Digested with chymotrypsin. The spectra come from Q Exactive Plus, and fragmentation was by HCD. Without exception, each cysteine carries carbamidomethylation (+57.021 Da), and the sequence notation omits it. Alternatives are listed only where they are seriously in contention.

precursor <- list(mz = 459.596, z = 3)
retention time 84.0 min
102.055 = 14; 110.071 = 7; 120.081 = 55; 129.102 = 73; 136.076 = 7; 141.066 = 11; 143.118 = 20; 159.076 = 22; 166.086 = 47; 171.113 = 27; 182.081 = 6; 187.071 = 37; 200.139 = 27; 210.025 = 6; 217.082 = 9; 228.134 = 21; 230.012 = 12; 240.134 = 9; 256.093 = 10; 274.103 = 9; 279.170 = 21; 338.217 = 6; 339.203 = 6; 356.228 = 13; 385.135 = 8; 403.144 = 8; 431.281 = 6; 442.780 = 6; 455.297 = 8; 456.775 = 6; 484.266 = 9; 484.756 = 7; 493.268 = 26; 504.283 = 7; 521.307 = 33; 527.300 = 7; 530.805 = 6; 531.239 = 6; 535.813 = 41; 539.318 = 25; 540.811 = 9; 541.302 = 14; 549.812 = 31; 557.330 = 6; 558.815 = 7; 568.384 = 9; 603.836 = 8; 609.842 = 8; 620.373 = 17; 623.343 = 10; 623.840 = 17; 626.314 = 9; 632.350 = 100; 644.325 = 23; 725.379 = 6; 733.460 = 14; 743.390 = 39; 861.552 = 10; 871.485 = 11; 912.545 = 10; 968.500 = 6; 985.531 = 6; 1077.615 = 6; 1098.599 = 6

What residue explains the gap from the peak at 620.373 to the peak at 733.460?
Taking the difference yields 113.087, in agreement with leucine or isoleucine (L/I), residue mass 113.084.

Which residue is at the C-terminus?
That is phenylalanine (F).

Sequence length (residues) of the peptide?
A total of 12 residues.

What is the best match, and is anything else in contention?
LGESEKLVKNLF
Probability correct: 0.99

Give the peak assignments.
y1+ (166.086) | y2+ (279.170) | y4+ (521.307) | y5+ (620.373) | y6+ (733.460) | y7+ (861.552) | y7++ (431.281) | y9++ (539.318) | y10++ (603.836) | y11++ (632.350) | b2+ (171.113) | b6+ (644.325) | b10++ (549.812) | y4-NH3+ (504.283) | y9-NH3++ (530.805) | y11-H2O++ (623.343) | y11-NH3++ (623.840) | b6-H2O+ (626.314) | b10-NH3++ (541.302) | a2+ (143.118) | internal-GE-CO (159.076) | internal-GE (187.071) | internal-NL-CO (200.139) | internal-ES (217.082) | internal-NL (228.134) | internal-GES-H2O (256.093) | internal-GES (274.103) | internal-KNL (356.228) | internal-GESE (403.144) | internal-LVKN (455.297) | Imm-E (102.055) | Imm-F (120.081)

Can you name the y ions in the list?
y1, y2, y4, y5, y6, y7, y9, y10 and y11.

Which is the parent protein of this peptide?
Vacuolar protein sorting-associated protein 4A (VPS4A, Q9UN37), residues 202 to 213; number of other genes with the same peptide: 1.

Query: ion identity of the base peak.
The m/z 632.350 peak is y11++, meaning the last 11 residues (GESEKLVKNLF), charge 2+.

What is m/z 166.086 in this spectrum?
The identity of the m/z 166.086 peak is y1+: the last residue (F), charge 1+.